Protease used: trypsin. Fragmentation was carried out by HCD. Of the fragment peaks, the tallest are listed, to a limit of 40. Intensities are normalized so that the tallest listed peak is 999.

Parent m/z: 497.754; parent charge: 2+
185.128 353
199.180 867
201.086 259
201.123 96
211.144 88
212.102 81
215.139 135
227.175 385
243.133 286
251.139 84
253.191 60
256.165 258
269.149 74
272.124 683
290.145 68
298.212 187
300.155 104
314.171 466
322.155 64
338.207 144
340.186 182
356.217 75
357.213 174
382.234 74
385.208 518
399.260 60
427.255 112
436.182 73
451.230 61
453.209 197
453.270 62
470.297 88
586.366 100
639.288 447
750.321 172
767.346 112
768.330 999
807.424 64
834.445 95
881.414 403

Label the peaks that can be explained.
290.145: y2
453.209: y3
639.288: y4
768.330: y5
881.414: y6
227.175: b2
356.217: b3
436.182: y3-NH3
750.321: y5-H2O
338.207: b3-H2O
199.180: a2
215.139: int(LE-CO)
243.133: int(LE)

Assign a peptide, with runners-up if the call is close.
ILEWYDR, probability 0.99